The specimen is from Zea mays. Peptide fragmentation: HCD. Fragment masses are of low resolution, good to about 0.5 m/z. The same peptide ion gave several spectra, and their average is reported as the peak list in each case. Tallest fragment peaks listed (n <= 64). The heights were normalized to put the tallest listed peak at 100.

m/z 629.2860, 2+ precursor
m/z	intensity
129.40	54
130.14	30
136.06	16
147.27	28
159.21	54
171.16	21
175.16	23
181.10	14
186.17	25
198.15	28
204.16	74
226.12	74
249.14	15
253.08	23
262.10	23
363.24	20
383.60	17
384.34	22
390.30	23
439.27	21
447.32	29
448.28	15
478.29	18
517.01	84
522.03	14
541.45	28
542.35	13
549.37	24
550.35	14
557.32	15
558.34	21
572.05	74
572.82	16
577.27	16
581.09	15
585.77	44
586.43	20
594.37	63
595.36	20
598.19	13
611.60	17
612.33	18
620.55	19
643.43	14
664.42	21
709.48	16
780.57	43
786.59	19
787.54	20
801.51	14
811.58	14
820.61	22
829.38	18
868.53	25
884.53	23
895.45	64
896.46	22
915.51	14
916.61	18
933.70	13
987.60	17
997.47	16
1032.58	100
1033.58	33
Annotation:
| m/z | ion |
|---|---|
| 147.27 | y1 +K |
| 204.16 | y2 +G |
| 390.30 | y3 +W |
| 447.32 | y4 +G |
| 594.37 | y5 +F |
| 709.48 | y6 +D |
| 780.57 | y7 +A |
| 895.45 | y8 +D |
| 1032.58 | y9 +H |
| 517.01 | y9(2+) |
| 581.09 | y10(2+) +Q |
| 226.12 | b2 +PQ |
| 363.24 | b3 +H |
| 478.29 | b4 +D |
| 549.37 | b5 +A |
| 664.42 | b6 +D |
| 811.58 | b7 +F |
| 868.53 | b8 +G |
| 130.14 | y1-NH3 |
| 186.17 | y2-H2O |
| 198.15 | a2 |
| 620.55 | precursor-H2O(2+) |
| 159.21 | imm W |
| 595.36 | y5 isotope |
| 896.46 | y8 isotope |
| 1033.58 | y9 isotope |
Call: PQHDADFGWGK
Assignment confidence: very strong
Lower-ranked matches: none
PTMs: none
Formula: C57H76N16O17
Backbone bonds with an ion: 10 of 10
Order not shown by the fragments: none